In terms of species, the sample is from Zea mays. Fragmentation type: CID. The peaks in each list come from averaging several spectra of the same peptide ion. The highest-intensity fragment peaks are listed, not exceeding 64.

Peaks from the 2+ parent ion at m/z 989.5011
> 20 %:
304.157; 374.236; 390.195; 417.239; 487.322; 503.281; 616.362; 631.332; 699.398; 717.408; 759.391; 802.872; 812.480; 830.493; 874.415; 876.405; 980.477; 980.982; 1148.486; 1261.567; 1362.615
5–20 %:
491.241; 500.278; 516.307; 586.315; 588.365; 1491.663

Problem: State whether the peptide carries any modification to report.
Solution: Yes, report carbamidomethylation on C8.

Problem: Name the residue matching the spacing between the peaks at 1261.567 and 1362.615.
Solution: The two peaks differ by 101.048; this matches threonine (T), residue mass 101.048.

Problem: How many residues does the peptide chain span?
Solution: Its length is 16 residues.

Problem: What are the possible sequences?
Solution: IIFLETLC(+57.02)NDQDVLER 99%

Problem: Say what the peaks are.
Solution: 1148.486 y9+ | 717.408 b6+ | 616.362 b5+ | 812.480 b7-H2O+ | 374.236 b3+ | 876.405 y14++ | 417.239 y3+ | 980.982 prec-NH3++ | 699.398 b6-H2O+ | 830.493 b7+ | 874.415 y7+ | 487.322 b4+ | 1362.615 y11+ | 759.391 y6+ | 1261.567 y10+ | 631.332 y5+ | 980.477 prec-H2O++ | 304.157 y2+ | 503.281 IFLE internal | 802.872 y13++ | 390.195 FLE internal | 588.365 a5+ | 516.307 y4+ | 491.241 FLET internal | 1491.663 y12+

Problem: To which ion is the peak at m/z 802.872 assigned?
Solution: m/z 802.872 corresponds to y13++, i.e. the last 13 residues (LETLCNDQDVLER), charge 2+.

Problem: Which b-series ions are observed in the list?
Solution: b3, b4, b5, b6 and b7.